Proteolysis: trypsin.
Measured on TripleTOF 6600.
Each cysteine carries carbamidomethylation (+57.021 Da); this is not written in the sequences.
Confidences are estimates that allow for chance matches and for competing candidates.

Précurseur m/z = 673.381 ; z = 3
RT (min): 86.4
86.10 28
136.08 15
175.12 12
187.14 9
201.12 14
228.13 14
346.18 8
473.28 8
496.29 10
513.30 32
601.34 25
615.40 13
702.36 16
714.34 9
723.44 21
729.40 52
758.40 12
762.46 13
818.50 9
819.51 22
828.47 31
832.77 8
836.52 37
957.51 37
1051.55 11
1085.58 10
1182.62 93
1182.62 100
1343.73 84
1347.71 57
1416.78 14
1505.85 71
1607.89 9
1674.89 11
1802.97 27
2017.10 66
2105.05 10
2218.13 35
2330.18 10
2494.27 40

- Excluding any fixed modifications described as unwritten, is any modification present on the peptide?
  No, nothing to report.

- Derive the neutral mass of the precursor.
  Take the m/z, subtract 1.00728, multiply what remains by 3, and you get 2017.121 Da.

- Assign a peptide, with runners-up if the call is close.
    LNLATPLLPQEVQQQGIR	99%

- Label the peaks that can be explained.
  * 1182.62 = y10
* 1505.85 = y13
* 729.40 = y6
* 957.51 = y8
* 836.52 = b8
* 513.30 = b5
* 828.47 = y7
* 86.10 = immonium L/I
* 601.34 = y5
* 819.51 = b8-NH3
* 723.44 = b7
* 228.13 = b2
* 175.12 = y1
* 1085.58 = y9
* 818.50 = b8-H2O
* 473.28 = y4
Probably co-isolated: VTYLIDNESDKPWSGNLFAQLKR, charge 4, m/z 674.35; its peaks: b2 201.12, y5 615.40, y6 762.46, y12 1416.78, y18 2105.05, y19 2218.13, y21 2494.27